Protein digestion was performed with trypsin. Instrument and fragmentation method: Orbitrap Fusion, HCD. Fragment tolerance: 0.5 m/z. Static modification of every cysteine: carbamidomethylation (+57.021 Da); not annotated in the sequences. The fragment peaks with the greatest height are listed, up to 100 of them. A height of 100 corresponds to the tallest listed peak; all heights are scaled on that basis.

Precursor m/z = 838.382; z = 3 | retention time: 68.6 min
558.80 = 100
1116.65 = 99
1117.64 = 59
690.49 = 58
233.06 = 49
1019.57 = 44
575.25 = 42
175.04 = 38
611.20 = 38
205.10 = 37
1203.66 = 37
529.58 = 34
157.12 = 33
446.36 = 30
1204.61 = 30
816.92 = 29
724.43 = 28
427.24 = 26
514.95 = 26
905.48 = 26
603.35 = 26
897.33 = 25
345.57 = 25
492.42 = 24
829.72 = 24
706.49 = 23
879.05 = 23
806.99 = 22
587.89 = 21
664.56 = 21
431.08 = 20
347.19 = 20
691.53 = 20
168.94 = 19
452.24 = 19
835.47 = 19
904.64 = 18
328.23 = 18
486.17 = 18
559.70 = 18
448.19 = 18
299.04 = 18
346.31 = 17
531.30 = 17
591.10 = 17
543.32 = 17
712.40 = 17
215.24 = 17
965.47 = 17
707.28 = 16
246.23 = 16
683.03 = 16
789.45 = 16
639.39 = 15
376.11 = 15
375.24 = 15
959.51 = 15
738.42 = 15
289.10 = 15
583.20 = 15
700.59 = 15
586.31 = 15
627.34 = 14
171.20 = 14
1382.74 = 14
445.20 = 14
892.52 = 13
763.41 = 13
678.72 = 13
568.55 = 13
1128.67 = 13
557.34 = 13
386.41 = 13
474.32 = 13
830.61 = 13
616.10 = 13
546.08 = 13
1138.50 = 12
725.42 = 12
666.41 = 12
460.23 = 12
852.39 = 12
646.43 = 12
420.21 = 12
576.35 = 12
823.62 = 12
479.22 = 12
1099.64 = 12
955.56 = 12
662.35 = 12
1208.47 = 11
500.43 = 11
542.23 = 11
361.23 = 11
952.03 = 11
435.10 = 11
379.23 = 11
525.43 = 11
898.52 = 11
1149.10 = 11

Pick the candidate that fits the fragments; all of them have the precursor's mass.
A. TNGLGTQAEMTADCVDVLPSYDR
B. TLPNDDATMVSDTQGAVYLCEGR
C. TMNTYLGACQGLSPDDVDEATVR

C
b and y ion matches: 4 for A, 6 for B and 20 for C.

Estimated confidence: confident, 99%
Fragment ions: 157.12: y1-H2O, 175.04: y1, 205.10: a2, 233.06: b2, 347.19: b3, 375.24: y3, 446.36: y4, 448.19: b4, 557.34: y5-H2O, 558.80: y10++, 575.25: y5, 576.35: y5 M+1, 611.20: b5, 690.49: y6, 691.53: y6 M+1, 706.49: b6-H2O, 724.43: b6, 725.42: b6 M+1, 763.41: b7-H2O, 789.45: y7, 835.47: b8-NH3, 852.39: b8, 904.64: y8, 952.03: y18++, 1019.57: y9, 1116.65: y10, 1117.64: y10 M+1, 1203.66: y11, 1204.61: y11 M+1